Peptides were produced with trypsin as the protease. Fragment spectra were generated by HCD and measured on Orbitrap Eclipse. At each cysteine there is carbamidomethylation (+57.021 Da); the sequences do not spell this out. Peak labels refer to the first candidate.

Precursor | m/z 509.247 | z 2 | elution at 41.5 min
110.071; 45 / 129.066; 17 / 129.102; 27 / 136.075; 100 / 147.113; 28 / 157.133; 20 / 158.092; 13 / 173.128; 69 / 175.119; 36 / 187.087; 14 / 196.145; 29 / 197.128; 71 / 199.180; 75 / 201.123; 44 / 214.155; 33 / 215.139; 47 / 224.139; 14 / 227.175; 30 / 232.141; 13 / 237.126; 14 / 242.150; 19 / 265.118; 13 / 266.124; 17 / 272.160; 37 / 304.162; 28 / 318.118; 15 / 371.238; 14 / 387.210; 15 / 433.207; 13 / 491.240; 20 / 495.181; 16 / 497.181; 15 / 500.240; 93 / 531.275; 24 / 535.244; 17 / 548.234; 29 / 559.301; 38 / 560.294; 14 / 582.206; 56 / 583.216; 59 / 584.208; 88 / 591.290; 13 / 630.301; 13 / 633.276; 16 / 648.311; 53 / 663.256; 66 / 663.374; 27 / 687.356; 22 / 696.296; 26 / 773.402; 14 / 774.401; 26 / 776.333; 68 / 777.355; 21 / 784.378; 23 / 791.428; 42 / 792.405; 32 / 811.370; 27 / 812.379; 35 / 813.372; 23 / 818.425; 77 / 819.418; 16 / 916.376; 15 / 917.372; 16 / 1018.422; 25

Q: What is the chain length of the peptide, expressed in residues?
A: Its length is 8 residues.

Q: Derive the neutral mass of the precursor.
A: 1016.479 Da, obtained as 2 × (m/z − 1.00728).

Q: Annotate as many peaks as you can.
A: 175.119 = y1; 304.162 = y2; 433.207 = y3; 548.234 = y4; 663.256 = y5; 776.333 = y6; 242.150 = b2; 158.092 = y1-NH3; 224.139 = b2-H2O; 214.155 = a2; 500.240 = precursor-H2O²⁺

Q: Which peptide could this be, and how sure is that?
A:
- QLLDDEER	0.99

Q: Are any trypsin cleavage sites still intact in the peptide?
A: No, none.

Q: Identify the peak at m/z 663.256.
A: m/z 663.256 is identified as y5, representing the last 5 residues (DDEER), charge 1+.

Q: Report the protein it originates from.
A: Extended synaptotagmin-1 (Esyt1, A0A8C2MCB3), residues 98 to 105; the same sequence is also encoded elsewhere (other genes: 1).

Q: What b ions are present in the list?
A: b2.